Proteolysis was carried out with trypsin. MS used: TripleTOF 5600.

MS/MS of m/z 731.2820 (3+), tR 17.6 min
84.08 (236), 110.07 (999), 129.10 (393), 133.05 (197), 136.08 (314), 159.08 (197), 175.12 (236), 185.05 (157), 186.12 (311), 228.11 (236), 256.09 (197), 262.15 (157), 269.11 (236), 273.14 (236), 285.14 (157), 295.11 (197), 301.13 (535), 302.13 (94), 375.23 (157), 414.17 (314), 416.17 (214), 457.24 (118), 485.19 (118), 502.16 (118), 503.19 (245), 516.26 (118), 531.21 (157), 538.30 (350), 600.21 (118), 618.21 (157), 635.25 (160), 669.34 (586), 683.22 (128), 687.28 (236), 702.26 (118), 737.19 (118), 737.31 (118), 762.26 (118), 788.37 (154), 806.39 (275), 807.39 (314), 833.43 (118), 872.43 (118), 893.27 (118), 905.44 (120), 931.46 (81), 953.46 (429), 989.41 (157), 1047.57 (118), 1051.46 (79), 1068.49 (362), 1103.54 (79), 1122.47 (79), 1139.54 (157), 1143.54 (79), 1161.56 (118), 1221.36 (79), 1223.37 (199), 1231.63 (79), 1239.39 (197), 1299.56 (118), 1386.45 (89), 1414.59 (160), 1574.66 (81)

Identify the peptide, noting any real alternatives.
HYDSDC(+57.02)DC(+57.02)ADFHMYLSR [99%]

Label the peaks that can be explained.
immonium H = 110.07, y5 = 669.34, b2 = 301.13, y7 = 953.46, y8 = 1068.49, y4 = 538.30, immonium Y = 136.08, y6 = 806.39, b4 = 503.19, y1 = 175.12, a2 = 273.14, internal MY = 295.11, y11 = 1414.59, y2 = 262.15, internal FH = 285.14, y3 = 375.23, b5 = 618.21, y9 = 1139.54, b5-H2O = 600.21, b12²⁺ = 762.26, b7 = 893.27, y10 = 1299.56, b11 = 1386.45, y8-NH3 = 1051.46, b10-H2O = 1221.36

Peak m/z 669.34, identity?
The peak at m/z 669.34 comes from y5, that is, the last 5 residues (MYLSR), charge 1+.

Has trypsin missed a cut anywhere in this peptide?
None.

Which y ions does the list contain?
y1, y2, y3, y4, y5, y6, y7, y8, y9, y10 and y11.